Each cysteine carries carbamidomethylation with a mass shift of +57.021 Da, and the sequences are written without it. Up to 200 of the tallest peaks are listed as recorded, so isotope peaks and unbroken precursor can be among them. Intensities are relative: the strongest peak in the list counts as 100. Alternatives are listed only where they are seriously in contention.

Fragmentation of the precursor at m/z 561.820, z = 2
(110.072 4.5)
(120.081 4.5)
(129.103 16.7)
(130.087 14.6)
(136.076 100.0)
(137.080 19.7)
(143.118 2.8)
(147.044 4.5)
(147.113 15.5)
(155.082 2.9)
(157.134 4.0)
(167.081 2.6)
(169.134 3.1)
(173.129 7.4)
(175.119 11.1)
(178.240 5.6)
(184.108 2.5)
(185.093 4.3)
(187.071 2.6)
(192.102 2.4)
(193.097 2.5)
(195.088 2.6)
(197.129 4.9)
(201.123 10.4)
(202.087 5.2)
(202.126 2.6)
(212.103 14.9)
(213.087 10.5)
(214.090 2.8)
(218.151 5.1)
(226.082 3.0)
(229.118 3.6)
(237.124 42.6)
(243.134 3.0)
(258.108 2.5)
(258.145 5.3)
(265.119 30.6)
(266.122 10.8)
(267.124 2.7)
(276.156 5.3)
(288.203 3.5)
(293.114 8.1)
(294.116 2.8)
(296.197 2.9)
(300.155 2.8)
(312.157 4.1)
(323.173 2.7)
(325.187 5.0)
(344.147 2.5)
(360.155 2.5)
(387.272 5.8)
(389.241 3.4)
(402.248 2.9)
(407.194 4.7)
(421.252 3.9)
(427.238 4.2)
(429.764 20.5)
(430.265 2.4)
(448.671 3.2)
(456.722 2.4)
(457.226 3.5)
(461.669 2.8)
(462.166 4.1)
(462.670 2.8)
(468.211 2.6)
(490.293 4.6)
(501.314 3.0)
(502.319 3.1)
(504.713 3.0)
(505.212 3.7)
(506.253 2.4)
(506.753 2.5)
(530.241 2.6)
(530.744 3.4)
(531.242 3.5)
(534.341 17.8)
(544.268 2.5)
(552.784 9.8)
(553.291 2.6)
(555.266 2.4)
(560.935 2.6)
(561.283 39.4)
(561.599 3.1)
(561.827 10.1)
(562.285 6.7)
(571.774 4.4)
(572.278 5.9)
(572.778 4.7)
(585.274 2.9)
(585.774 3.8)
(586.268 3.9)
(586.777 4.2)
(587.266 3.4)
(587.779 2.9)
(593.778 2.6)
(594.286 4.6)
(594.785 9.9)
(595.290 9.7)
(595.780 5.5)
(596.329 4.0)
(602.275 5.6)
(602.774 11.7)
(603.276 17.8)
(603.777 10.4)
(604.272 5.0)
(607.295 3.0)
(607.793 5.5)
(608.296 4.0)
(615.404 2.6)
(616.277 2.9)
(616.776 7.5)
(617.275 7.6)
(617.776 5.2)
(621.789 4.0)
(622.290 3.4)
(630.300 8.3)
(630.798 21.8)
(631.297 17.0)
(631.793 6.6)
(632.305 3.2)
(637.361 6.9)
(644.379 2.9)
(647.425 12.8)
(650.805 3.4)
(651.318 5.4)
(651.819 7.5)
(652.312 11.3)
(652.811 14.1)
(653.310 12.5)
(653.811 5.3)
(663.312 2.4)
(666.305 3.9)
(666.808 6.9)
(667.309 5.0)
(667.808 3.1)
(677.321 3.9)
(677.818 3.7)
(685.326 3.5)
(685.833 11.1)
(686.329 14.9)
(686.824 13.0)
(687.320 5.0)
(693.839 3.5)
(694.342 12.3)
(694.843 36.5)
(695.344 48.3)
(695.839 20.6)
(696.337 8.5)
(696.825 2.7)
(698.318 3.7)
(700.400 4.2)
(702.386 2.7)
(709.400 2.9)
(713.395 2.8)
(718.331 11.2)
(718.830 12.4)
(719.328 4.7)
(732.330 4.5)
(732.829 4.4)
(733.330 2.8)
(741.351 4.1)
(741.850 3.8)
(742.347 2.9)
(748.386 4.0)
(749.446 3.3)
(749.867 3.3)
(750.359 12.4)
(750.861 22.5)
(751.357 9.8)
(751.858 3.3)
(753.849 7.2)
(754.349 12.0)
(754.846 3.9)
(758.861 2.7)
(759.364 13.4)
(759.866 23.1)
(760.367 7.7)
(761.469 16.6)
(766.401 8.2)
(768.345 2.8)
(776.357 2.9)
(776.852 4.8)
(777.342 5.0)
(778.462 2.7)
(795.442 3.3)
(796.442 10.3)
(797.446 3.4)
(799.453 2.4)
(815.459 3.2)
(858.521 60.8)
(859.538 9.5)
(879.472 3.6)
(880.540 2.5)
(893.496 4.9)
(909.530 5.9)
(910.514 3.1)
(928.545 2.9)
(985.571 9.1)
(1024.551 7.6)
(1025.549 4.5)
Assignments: 136.08 = imm. Y, 858.52 = y7, 237.12 = a2, 265.12 = b2, 429.76 = y7++, 137.08 = imm. Y M+1, 534.34 = y4, 761.47 = y6, 647.43 = y5, 175.12 = y1, 266.12 = b2 M+1, 572.28 = b5-NH3, 387.27 = y3, 325.19 = int. PNI, 120.08 = imm. F, 421.25 = y7-NH3++, 288.20 = y2, 267.12 = b2 M+2, 430.27 = y7++ M+1
ID: TYPNIFVIR
Confidence in the match: confident, 99%
Mods: none; Chemical formula: C54H83N13O13; Calculated monoisotopic mass: 1121.6233 Da; Intensity explained: 25%; Bonds covered: 7 of 8

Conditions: Organism of origin: Moorella thermoacetica ATCC 39073. The digestion used trypsin. The spectra come from Orbitrap Fusion Lumos, and fragmentation was by HCD.